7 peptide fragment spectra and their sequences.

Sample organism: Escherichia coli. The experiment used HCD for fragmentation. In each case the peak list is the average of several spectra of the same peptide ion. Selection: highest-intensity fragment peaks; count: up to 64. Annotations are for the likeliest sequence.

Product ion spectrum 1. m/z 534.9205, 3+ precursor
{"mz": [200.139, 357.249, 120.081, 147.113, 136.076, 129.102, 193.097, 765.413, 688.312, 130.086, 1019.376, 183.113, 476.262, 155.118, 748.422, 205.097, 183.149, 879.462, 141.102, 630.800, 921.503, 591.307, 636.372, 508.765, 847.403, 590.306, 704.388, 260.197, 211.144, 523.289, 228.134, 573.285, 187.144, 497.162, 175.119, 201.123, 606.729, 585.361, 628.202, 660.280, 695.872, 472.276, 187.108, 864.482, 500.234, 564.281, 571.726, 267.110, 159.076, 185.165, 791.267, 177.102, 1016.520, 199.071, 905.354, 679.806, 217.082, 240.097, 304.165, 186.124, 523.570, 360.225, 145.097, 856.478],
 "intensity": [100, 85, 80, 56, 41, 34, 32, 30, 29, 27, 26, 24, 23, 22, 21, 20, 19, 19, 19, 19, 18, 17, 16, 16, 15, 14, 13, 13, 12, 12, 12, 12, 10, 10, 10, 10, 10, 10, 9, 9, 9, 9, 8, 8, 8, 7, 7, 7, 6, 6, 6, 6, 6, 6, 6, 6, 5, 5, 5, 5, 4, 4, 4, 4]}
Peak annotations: 147.113 y1 | 260.197 y2 | 357.249 y3 | 472.276 y4 | 585.361 y5 | 748.422 y6 | 879.462 y7 | 1016.520 y8 | 508.765 y8(2+) | 573.285 y9(2+) | 630.800 y10(2+) | 688.312 y11(2+) | 228.134 b2 | 129.102 y1-H2O | 130.086 y1-NH3 | 564.281 y9-H2O(2+) | 679.806 y11-NH3(2+) | 200.139 a2 | 183.149 internal PI-CO | 211.144 internal PI | 267.110 internal EH | 497.162 internal DN[Deamidated]EH | 136.076 imm. Y
Putative peptide: NIDN[Deamidated]EHMYLDPIK
Confidence in the match: secure, 99%
Formula: C70H107N17O24S | From protein: Inducible lysine decarboxylase (cadA, P0A9H3) | Organism: Escherichia coli | Order not shown by the fragments: N1-I2

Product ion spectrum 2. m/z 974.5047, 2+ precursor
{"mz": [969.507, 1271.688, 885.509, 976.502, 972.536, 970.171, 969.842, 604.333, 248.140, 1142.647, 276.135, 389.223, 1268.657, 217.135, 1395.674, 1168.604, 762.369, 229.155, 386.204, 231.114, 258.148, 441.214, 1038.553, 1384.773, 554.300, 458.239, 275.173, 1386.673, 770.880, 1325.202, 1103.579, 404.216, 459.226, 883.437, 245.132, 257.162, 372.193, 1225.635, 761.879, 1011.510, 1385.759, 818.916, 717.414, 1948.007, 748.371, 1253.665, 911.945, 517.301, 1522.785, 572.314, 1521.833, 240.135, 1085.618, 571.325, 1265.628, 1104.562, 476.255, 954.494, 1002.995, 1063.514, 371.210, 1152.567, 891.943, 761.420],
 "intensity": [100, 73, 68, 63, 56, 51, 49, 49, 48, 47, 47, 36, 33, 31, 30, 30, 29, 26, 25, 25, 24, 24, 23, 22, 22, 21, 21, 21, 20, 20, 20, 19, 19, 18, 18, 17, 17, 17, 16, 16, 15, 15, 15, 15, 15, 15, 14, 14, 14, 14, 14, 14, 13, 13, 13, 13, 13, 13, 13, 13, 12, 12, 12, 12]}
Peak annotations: 275.173 y2 | 404.216 y3 | 517.301 y4 | 604.333 y5 | 717.414 y6 | 885.509 y8 | 972.536 y9 | 1085.618 y10 | 1142.647 y11 | 1271.688 y12 | 1384.773 y13 | 1521.833 y14 | 761.420 y14(2+) | 1063.514 b10 | 257.162 y2-H2O | 258.148 y2-NH3 | 386.204 y3-H2O | 1948.007 prec | 1385.759 y13 13C
Putative peptide: PDVDHIEGLSPAISIEQK
Confidence in the match: secure, 99%
Formula: C85H138N22O30 | From protein: UvrABC system protein A (uvrA, P0A698) | Organism: Escherichia coli | Order not shown by the fragments: P1-D4, P11-A12, Q17-K18

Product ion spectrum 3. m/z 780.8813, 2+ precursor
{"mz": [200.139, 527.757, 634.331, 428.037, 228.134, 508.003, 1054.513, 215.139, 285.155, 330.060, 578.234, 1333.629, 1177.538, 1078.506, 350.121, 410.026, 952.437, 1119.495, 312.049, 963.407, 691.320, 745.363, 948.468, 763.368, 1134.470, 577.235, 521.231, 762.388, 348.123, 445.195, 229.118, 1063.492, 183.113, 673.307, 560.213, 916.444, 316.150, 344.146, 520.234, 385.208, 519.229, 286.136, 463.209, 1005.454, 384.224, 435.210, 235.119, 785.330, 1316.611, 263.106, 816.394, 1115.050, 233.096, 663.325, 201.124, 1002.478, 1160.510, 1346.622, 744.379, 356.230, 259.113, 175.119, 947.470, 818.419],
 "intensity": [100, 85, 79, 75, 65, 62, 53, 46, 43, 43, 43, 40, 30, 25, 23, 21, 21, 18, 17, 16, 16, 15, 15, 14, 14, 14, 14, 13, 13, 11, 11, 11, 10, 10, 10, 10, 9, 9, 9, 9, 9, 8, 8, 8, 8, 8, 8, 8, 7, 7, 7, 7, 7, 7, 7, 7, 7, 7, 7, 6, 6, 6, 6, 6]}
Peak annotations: 215.139 y2 | 634.331 y6 | 762.388 y7 | 948.468 y8 | 1063.492 y9 | 1177.538 y10 | 1333.629 y12 | 228.134 b2 | 285.155 b3 | 384.224 b4 | 1346.622 b12 | 745.363 y7-NH3 | 1160.510 y10-NH3 | 1316.611 y12-NH3 | 200.139 a2 | 356.230 a4
Putative peptide: NIGVNDWQPHANPV
Confidence in the match: secure, 99%
Formula: C69H101N21O21 | From protein: Uncharacterized protein YjgR (yjgR, P39342) | Organism: Escherichia coli | Order not shown by the fragments: N1-I2, P9-N12, P13-V14

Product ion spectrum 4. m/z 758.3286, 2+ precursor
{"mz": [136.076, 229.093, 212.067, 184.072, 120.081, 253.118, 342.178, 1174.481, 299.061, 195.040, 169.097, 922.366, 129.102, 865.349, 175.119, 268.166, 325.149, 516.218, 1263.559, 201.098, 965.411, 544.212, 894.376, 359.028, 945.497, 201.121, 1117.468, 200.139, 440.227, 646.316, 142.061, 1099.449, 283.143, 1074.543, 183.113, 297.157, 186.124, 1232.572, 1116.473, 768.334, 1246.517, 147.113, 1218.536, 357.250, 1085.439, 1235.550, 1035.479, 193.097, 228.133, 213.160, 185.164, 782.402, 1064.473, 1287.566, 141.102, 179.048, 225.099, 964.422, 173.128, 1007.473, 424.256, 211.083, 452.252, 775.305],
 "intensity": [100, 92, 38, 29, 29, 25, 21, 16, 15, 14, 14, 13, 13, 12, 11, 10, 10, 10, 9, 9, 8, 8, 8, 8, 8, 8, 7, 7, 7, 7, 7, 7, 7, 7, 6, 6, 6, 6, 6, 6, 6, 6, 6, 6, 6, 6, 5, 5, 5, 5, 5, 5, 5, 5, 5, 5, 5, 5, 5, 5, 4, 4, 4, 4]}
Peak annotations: 253.118 y2 | 768.334 y7 | 1117.468 y10 | 1174.481 y11 | 1287.566 y12 | 229.093 b2 | 342.178 b3 | 1116.473 b11 | 865.349 y8-H2O | 211.083 b2-H2O | 212.067 b2-NH3 | 325.149 b3-NH3 | 1099.449 b11-NH3 | 1246.517 b12-NH3 | 201.098 a2 | 200.139 internal NI-CO | 225.099 internal HS | 228.133 internal NI | 120.081 imm. F | 136.076 imm. Y
Putative peptide: NNIGFSDHSSGFYA
Confidence in the match: probable, 90%
Formula: C67H90N18O23 | Order not shown by the fragments: F5-D7, H8-G11, Y13-A14

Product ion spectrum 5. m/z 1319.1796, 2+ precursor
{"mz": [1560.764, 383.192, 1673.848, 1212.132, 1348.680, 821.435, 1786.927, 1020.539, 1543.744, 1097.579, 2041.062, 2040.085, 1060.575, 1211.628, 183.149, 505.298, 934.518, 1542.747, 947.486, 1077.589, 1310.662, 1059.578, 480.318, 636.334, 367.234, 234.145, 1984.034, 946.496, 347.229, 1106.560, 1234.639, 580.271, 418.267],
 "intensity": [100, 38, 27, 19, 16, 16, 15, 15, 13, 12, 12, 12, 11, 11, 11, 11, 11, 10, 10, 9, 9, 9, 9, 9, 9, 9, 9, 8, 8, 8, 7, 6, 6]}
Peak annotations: 234.145 y2 | 347.229 y3 | 418.267 y4 | 505.298 y5 | 821.435 y8 | 934.518 y9 | 1097.579 y10 | 1234.639 y11 | 1348.680 y12 | 1560.764 y14 | 1673.848 y15 | 1786.927 y16 | 2040.085 y19 | 1020.539 y19(2+) | 1106.560 y21(2+) | 1211.628 y23(2+) | 1077.589 b11 | 1542.747 y14-H2O | 1543.744 y14-NH3 | 580.271 b6-H2O | 946.496 b10-H2O | 947.486 b10-NH3 | 1059.578 b11-H2O | 1060.575 b11-NH3 | 1310.662 prec-NH3(2+) | 367.234 internal GPVL | 383.192 internal PIGD | 1212.132 y23(2+) 13C | 2041.062 y19 13C
Putative peptide: NTPIGDGPVLLPDNHYLSTQSALSK
Confidence in the match: secure, 99%
Formula: C116H185N31O39 | Order not shown by the fragments: N1-T2, P3-I4, G5-D6, G7-V9, P12-D13, S18-Q20, S24-K25

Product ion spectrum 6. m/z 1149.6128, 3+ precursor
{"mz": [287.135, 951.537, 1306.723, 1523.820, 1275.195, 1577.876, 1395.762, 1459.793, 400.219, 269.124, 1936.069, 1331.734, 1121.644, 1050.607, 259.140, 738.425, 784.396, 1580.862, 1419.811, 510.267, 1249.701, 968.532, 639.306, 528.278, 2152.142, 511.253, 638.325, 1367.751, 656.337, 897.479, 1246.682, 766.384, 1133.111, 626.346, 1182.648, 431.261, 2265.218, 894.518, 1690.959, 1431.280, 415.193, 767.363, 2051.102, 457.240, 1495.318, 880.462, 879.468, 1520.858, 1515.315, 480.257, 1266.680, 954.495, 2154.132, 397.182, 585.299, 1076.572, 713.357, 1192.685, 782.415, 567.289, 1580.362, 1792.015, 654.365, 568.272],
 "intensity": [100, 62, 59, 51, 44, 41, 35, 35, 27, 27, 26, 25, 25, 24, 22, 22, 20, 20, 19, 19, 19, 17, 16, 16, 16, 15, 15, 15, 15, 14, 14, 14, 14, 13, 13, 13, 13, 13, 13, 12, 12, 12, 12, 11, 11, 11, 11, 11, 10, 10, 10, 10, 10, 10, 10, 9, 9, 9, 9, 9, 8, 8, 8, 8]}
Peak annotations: 431.261 y4 | 738.425 y7 | 894.518 y9 | 951.537 y10 | 1050.607 y11 | 1121.644 y12 | 1192.685 y13 | 1249.701 y14 | 1306.723 y15 | 1419.811 y16 | 1520.858 y17 | 1577.876 y18 | 1690.959 y19 | 1792.015 y20 | 1936.069 y22 | 968.532 y22(2+) | 2051.102 y23 | 2152.142 y24 | 1076.572 y24(2+) | 2265.218 y25 | 1133.111 y25(2+) | 1246.682 y28(2+) | 1275.195 y29(2+) | 1331.734 y30(2+) | 1395.762 y32(2+) | 1431.280 y33(2+) | 1459.793 y34(2+) | 1495.318 y35(2+) | 1523.820 y36(2+) | 1580.362 y37(2+) | 1266.680 y29-NH3(2+) | 1515.315 y36-NH3(2+) | 511.253 b6-H2O | 568.272 b7-H2O | 639.306 b8-H2O | 767.363 b10-H2O | 880.462 b11-H2O | 1580.862 y37(2+) 13C
Putative peptide: N[Deamidated]TAIGAGAGALGGAVLTDGSTLGTLGGAAVGGVIGHQVGK
Confidence in the match: secure, 98%
Formula: C147H248N44O51 | From protein: Osmotically-inducible lipoprotein B (osmB, P0ADA7) | Organism: Escherichia coli | Order not shown by the fragments: N1-A3, G9-A10, G13-V15, G19-S20, G32-V33, I34-H36, Q37-K40

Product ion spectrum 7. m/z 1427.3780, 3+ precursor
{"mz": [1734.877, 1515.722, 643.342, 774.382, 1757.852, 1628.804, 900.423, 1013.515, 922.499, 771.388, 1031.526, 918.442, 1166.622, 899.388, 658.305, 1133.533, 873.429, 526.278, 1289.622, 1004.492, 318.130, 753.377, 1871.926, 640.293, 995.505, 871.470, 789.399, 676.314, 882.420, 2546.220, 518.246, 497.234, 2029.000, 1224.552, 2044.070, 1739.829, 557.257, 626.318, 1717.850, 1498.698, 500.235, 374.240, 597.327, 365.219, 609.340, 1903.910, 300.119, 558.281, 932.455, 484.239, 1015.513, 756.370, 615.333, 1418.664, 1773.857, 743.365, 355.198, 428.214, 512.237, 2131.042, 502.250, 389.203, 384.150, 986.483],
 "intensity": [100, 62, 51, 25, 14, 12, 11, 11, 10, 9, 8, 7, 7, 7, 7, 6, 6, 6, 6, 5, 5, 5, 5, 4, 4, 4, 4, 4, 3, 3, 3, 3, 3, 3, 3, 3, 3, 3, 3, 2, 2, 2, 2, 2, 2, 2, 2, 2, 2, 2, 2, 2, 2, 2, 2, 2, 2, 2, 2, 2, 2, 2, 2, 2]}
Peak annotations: 374.240 y3 | 643.342 y6 | 774.382 y7 | 1004.492 y9 | 1133.533 y10 | 1289.622 y12 | 1418.664 y13 | 1515.722 y14 | 1628.804 y15 | 1757.852 y16 | 986.483 y18(2+) | 2029.000 y19 | 2546.220 y24 | 1734.877 b13 | 626.318 y6-NH3 | 756.370 y7-H2O | 1498.698 y14-NH3 | 1739.829 y16-H2O | 1871.926 y33-H2O(2+) | 1717.850 b13-NH3 | 300.119 internal TTD-H2O | 318.130 internal TTD | 384.150 internal PGDN | 497.234 internal PGDNI | 512.237 internal PEGVE
Putative peptide: PFFKGYRPQFYFRTTDVTGTIELPEGVEMVMPGDNIK
Confidence in the match: probable, 90%
Formula: C197H295N47O56S2 | Order not shown by the fragments: P1-R13, T14-T18, T20-I21, G26-V27, M29-V30, P32-D34, N35-K37